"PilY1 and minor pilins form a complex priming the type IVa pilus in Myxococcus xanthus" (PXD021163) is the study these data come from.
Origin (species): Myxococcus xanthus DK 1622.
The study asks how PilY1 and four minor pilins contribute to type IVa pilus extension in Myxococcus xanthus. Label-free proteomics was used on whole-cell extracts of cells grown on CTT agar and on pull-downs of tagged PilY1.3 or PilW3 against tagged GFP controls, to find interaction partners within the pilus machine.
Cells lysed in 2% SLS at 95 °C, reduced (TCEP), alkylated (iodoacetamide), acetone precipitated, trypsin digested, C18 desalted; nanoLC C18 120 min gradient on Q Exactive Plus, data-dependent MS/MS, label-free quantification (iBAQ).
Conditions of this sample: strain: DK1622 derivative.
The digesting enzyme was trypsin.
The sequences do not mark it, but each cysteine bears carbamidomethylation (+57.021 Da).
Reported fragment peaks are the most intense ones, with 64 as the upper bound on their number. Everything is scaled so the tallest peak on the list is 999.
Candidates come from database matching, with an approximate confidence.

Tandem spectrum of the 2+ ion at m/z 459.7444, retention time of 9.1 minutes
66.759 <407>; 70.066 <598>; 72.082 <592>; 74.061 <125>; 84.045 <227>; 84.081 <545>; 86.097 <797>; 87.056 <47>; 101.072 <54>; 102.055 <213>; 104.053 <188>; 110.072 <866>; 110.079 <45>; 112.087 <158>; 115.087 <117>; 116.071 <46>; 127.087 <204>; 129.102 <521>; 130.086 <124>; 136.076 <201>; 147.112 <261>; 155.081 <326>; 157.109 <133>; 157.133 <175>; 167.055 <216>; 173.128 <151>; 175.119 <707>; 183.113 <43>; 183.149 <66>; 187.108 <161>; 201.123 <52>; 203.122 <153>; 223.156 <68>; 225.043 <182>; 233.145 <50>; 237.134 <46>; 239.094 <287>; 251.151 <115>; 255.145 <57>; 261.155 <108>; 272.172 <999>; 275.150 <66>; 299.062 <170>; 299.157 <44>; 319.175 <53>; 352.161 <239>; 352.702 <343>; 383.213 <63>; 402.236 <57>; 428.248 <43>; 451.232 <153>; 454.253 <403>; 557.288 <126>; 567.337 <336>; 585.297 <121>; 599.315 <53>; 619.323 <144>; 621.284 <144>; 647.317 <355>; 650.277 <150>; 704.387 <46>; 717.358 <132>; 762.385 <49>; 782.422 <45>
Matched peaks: 175.119 [y1]; 272.172 [y2]; 599.315 [y5]; 762.385 [y6]; 647.317 [b5]; 157.109 [y1-H2O]; 255.145 [y2-NH3]; 619.323 [a5]; 451.232 [p-NH3(2+)]; 70.066 [Imm-P]; 74.061 [Imm-T]; 84.045 [Imm-E-H2O]; 102.055 [Imm-E]; 112.087 [Imm-R-NH3]; 136.076 [Imm-Y]
ID: RYPTEPR (0.98)
Elemental formula: C40H63N13O12
Theoretical neutral mass: 917.4719 Da
Precursor error: +2.5 ppm
Intensity explained: 30%
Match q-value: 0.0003
Protein's organism: Myxococcus xanthus
Measured neutral mass: 917.474 Da